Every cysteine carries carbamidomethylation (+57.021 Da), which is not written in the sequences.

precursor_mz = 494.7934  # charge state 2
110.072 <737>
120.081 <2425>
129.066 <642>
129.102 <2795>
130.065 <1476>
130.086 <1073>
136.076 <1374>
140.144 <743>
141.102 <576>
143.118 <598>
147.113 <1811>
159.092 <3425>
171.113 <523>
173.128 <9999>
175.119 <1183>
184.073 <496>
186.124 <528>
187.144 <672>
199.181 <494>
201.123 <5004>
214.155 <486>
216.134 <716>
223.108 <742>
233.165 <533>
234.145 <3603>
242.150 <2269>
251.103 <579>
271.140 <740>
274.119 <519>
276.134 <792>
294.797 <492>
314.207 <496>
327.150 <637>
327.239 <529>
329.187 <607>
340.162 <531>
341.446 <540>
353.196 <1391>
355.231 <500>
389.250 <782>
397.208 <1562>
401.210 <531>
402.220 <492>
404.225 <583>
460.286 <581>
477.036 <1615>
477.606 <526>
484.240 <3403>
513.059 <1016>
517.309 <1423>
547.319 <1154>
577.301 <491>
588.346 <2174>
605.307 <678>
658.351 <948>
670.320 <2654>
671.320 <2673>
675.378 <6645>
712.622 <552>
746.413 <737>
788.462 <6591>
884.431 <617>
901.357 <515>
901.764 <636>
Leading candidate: SILSALQTR
Match confidence: confident
Modified residues: none; Calculated mass: 987.5713 Da; Intensity explained: 38%; From protein: Glucosidase 2 subunit beta (A0A0F7SVF7); Residues: 220-228; Taxon: Phaffia rhodozyma; Order not fixed by the main ion series: S1-I2, Q7-T8
Peaks accounted for:
m/z 173.128: a2
m/z 175.119: y1
m/z 201.123: b2
m/z 314.207: b3
m/z 329.187: y6-H2O^2+
m/z 404.225: y3
m/z 517.309: y4
m/z 588.346: y5
m/z 658.351: y6-NH3
m/z 675.378: y6
m/z 788.462: y7

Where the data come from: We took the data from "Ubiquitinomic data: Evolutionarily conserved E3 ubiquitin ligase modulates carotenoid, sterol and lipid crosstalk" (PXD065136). Sample species: Phaffia rhodozyma. Experimental condition: strain: CBS 6938; material: cells; time: 12 h culture; extract: K-ε-GG ubiquitin remnant peptide enrichment. Proteins were proteolysed with trypsin. Fragmentation: HCD; instrument: Q Exactive HF-X.